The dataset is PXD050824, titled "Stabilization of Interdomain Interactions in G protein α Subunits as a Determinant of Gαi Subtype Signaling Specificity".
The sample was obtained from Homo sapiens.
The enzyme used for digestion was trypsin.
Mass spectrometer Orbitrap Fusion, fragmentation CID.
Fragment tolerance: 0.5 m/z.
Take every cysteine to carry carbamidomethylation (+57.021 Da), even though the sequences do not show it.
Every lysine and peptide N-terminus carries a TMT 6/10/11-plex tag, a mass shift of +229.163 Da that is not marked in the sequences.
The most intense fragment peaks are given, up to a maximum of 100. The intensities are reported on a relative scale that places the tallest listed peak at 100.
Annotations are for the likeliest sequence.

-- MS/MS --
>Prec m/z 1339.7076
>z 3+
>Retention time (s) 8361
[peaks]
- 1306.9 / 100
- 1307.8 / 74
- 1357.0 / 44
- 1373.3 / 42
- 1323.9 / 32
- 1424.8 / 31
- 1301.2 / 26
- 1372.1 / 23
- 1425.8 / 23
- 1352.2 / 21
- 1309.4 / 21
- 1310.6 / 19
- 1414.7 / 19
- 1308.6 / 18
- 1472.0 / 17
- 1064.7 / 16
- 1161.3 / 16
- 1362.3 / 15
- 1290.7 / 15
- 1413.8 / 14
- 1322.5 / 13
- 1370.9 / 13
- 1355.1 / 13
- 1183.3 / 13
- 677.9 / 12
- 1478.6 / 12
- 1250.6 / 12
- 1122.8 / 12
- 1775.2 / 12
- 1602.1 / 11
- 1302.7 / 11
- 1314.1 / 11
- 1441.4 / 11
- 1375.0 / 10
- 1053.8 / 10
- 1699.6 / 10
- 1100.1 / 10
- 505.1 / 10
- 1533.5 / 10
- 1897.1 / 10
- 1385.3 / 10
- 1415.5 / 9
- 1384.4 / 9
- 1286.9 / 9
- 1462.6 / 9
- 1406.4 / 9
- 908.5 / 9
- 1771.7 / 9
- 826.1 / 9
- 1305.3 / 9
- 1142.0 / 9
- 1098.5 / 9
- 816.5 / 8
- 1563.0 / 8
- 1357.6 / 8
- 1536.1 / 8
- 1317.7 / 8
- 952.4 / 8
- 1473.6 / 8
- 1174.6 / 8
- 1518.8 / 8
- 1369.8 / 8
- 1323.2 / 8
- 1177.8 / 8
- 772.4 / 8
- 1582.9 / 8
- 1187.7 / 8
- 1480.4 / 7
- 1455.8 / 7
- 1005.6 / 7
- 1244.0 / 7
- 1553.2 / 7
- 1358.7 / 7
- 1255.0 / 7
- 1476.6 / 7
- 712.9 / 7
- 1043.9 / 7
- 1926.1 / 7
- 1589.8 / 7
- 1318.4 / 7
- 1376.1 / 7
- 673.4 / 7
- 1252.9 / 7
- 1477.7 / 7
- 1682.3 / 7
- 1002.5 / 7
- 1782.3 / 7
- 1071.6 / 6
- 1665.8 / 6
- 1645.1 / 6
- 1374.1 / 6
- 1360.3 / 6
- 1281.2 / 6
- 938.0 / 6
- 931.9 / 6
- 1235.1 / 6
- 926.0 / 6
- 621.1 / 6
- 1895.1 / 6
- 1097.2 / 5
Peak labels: 621.1 y9^2; 712.9 y11^2; 816.5 y5; 826.1 y13^2; 926.0 y15^2; 1064.7 b7 or y7-H2O; 1250.6 b9; 1302.7 y23^2; 1384.4 y24^2; 1413.8 b10; 1424.8 y11; 1425.8 y11 M+1; 1699.6 b30^2; 1895.1 b15
Candidate sequences:
* VMEVTFQGEYPATLVSQGAEIIPSGTEHPVFPK (0.90)
Modified residues: only the fixed ones
Molecular formula: C178[13C]8H288N40[15N]2O54S
Precursor mass error: -0.0 ppm
Explained intensity: 13%
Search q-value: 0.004
Protein: FMR1-interacting protein NUFIP2 (NUFIP2, Q7Z417)
Taxon: Homo sapiens
Precursor neutral mass: 4016.101 Da